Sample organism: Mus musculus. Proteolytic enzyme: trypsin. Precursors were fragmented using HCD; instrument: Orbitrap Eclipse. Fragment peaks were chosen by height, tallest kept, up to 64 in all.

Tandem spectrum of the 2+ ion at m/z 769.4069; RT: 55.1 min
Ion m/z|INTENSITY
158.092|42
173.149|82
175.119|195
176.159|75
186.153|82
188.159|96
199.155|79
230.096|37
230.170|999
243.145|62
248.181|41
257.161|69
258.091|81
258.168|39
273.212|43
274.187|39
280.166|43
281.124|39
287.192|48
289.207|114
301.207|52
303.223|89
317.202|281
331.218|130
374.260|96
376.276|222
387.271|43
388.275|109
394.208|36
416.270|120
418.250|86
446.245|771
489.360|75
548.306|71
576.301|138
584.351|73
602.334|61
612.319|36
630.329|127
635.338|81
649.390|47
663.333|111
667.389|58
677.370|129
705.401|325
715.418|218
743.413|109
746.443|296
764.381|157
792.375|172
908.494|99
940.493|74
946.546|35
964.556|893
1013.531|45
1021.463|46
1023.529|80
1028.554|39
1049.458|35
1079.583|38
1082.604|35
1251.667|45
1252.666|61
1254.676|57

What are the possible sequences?
[+229.1629]-SVC[+57.0215]SEPC[+57.0215]LK[+229.1629]
Chance of being right: 0.99

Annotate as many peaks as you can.
376.276 is y1 | 489.360 is y2 | 649.390 is y3 | 746.443 is y4 | 317.202 is b1 | 416.270 is b2 | 576.301 is b3 | 663.333 is b4 | 792.375 is b5 | 1049.458 is b7 | 289.207 is a1 | 388.275 is a2 | 548.306 is a3 | 635.338 is a4 | 764.381 is a5 | 1021.463 is a7 | 230.170 is intact tag

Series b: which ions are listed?
b1, b2, b3, b4, b5 and b7.

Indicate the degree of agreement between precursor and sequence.
Error in ppm: -3.5 (calculated m/z 769.4096).